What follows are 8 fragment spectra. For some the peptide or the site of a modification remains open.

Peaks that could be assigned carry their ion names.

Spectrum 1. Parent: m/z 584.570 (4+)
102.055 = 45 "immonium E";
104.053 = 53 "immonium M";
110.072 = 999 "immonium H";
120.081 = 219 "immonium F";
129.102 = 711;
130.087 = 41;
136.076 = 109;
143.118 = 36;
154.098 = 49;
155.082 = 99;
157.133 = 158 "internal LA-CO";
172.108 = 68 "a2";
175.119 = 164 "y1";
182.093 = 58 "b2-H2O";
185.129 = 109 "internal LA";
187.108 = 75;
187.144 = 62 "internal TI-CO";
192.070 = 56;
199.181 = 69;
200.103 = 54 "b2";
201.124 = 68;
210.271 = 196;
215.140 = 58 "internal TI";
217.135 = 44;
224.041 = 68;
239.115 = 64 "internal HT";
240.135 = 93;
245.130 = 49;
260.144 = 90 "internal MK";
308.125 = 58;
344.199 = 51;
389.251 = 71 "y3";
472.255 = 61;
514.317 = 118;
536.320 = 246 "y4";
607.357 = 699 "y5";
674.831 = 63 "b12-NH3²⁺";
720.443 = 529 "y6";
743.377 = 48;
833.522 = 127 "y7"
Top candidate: QAMKPDTIHTLEHLLAFTIR
Match probability: 0.90
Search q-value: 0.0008; Protein's organism: Bacillus subtilis

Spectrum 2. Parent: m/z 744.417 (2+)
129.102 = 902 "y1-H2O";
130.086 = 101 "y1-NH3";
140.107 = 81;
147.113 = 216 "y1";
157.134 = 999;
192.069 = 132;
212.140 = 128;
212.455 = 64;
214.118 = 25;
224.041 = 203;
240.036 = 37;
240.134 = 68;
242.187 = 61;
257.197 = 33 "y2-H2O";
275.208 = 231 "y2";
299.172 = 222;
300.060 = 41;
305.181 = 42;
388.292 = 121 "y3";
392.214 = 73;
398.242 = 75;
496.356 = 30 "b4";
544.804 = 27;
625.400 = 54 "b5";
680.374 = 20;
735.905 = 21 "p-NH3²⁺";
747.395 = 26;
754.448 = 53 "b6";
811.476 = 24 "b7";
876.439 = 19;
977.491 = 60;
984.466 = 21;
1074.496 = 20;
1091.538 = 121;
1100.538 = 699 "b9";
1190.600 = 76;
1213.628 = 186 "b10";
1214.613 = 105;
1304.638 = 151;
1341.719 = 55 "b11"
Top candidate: RLLIEEGC[+71.0371]DIKK
Match probability: 0.90
Protein's organism: Bacillus subtilis

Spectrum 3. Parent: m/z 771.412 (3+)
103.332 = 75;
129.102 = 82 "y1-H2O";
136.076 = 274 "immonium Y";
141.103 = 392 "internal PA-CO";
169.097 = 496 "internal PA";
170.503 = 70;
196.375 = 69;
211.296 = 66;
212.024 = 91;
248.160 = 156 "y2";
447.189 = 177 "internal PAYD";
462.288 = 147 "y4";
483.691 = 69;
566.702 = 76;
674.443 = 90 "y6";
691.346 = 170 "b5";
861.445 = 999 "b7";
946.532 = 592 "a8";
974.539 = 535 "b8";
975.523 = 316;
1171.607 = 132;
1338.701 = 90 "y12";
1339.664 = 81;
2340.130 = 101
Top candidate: RYIEELGLPAYDAM(+15.99)VLTLTK
Match probability: 0.90
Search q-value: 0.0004; Protein's organism: Bacillus subtilis

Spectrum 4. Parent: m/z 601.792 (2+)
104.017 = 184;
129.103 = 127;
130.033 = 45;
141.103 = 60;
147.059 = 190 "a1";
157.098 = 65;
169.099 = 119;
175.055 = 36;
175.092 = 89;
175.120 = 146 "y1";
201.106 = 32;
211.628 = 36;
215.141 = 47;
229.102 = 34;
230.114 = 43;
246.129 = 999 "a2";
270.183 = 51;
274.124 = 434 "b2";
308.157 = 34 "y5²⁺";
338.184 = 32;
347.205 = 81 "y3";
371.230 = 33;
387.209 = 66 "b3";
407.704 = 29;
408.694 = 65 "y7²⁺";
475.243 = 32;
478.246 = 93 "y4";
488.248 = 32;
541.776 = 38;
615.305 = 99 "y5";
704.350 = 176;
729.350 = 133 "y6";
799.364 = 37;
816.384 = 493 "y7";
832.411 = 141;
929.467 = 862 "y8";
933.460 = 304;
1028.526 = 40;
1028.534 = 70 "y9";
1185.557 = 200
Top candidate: C[+71.0371]VLSNHMTAR
Match probability: 0.90
Protein's organism: Bacillus subtilis

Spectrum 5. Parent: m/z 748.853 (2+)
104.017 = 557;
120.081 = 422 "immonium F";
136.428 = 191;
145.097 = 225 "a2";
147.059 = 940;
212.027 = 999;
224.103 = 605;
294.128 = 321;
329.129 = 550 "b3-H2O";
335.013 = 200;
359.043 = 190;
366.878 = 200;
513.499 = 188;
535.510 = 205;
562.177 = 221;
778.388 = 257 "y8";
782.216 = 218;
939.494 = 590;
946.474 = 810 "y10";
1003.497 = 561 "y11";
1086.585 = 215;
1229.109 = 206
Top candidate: ATC[+71.0371]FGPAGATGVM[+15.9949]AR
Match probability: 0.60

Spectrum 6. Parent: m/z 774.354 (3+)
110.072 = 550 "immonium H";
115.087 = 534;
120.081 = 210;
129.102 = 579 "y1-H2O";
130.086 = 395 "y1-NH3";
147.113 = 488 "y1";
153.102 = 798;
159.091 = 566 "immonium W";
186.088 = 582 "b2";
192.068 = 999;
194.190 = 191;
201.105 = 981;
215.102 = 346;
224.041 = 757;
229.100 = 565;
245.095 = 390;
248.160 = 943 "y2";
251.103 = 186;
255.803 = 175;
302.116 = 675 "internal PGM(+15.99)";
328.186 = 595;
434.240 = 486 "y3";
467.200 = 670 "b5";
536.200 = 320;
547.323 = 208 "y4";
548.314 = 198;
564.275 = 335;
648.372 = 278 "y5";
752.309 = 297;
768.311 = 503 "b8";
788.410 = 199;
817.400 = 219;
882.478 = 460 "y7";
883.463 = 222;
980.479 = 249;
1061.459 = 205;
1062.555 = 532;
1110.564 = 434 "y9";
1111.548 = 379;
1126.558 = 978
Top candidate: ANSGHPGM(+15.99)PM(+15.99)GAAPMAYTLWTK
Match probability: 0.65
Other possibilities: ANSGHPGM(+15.99)PMGAAPM(+15.99)AYTLWTK (0.20); ANSGHPGMPM(+15.99)GAAPM(+15.99)AYTLWTK (0.05)
Same sequence; the site is what is uncertain.
Protein's organism: Bacillus subtilis

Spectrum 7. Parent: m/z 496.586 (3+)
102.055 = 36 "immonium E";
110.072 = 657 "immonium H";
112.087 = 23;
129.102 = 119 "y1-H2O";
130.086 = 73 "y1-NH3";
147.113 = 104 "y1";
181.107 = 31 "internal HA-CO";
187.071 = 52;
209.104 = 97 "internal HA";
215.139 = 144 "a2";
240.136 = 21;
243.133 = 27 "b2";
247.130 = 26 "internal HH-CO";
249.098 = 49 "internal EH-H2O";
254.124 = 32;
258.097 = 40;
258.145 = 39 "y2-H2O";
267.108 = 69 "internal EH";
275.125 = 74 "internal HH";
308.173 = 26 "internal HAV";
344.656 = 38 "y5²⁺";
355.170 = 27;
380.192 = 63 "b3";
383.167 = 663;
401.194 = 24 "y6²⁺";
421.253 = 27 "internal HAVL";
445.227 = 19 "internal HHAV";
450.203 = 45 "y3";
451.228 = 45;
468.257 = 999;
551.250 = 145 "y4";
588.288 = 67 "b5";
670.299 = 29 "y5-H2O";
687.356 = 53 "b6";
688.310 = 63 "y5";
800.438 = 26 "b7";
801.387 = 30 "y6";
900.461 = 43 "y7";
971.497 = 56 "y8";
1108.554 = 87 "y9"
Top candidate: IEHHAVLHTC[+71.0371]EK
Match probability: 0.90
Protein's organism: Bacillus subtilis

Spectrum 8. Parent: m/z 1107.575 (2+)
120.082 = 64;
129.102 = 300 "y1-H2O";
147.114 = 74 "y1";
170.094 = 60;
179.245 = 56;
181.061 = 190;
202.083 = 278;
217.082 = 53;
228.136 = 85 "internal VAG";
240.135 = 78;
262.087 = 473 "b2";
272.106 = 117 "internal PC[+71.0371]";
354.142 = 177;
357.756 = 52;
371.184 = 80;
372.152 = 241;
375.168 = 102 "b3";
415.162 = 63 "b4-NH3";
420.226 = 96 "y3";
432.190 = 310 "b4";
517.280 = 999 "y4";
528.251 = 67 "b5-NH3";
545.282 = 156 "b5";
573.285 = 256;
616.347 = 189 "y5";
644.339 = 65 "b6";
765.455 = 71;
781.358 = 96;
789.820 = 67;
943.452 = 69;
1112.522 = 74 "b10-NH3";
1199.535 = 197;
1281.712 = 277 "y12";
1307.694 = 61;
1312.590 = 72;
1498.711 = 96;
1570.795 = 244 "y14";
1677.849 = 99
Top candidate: NM[+15.9949]LGLVC[+71.0371]DPVAGLVEVPC[+71.0371]VK
Match probability: 0.90
Protein's organism: Bacillus subtilis

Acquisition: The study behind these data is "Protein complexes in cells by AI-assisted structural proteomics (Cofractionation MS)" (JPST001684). Sampled organism(s): Bacillus subtilis subsp. subtilis str. 168. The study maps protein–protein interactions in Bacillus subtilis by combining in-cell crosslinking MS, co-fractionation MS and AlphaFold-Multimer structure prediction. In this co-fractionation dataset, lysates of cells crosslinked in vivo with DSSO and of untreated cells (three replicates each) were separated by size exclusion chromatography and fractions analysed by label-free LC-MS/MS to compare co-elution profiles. Proteolytic enzyme: trypsin. Acquired on Q Exactive.